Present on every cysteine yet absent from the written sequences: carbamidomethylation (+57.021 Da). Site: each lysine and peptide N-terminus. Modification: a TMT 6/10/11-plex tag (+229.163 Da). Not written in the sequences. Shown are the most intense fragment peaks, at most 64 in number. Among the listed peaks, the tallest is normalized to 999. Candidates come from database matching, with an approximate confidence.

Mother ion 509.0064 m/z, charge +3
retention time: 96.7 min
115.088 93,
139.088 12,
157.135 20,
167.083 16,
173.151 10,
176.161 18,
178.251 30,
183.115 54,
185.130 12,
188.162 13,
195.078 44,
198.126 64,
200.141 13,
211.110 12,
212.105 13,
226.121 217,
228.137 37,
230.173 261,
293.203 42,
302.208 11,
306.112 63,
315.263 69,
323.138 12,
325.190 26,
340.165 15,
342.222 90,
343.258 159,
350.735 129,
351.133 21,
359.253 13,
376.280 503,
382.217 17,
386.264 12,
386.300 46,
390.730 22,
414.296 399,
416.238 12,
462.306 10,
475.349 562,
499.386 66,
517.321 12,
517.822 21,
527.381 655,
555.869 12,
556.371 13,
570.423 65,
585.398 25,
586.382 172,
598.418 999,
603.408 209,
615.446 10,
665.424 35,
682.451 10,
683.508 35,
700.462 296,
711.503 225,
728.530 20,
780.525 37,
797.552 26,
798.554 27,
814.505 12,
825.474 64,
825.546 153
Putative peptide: LALAINPQVK - 0.99
Elemental formula: C65[13C]8H127N15[15N]2O17
Calculated monoisotopic mass: 1523.9805 Da
Source protein: Diguanylate cyclase/phosphodiesterase with PAS/PAC sensor(S) (Dhaf_2313, B8FTB0)
Organism: Desulfitobacterium hafniense
Neutral mass: 1523.997 Da
Order not fixed by the main ion series: none
Ions assigned:
- 157.135: AL-CO internal
- 185.130: AL internal
- 198.126: PQ-CO internal
- 200.141: IN-CO internal
- 212.105: NP internal
- 226.121: PQ internal
- 228.137: IN internal
- 230.173: cleaved tag
- 302.208: y3²⁺
- 315.263: a1
- 325.190: INP internal
- 340.165: NPQ internal
- 342.222: y4-NH3²⁺
- 343.258: b1
- 350.735: y4²⁺
- 359.253: y1-NH3
- 376.280: y1
- 386.300: a2
- 414.296: b2
- 475.349: y2
- 499.386: a3
- 527.381: b3
- 570.423: a4
- 585.398: y3-H2O
- 586.382: y3-NH3
- 598.418: b4
- 603.408: y3
- 682.451: y4-H2O
- 683.508: a5
- 700.462: y4
- 711.503: b5
- 797.552: a6
- 798.554: a6 13C
- 814.505: y5
- 825.546: b6

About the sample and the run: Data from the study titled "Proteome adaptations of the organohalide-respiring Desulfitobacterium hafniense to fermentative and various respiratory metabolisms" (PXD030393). Sample: Desulfitobacterium hafniense DCB-2. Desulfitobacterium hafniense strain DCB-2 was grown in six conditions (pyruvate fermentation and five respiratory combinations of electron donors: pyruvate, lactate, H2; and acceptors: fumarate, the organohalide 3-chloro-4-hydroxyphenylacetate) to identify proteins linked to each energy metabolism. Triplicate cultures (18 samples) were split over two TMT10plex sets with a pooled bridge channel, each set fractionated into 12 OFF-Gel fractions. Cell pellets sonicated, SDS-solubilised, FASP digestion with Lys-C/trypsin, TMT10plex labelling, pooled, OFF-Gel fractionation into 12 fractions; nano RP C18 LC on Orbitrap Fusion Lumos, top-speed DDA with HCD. Sample details: strain: DCB-2; material: cells; extract: OFF-Gel peptide fraction; fraction: 12. The proteins underwent trypsin digestion. MS instrument: Orbitrap Fusion Lumos | fragmentation: HCD.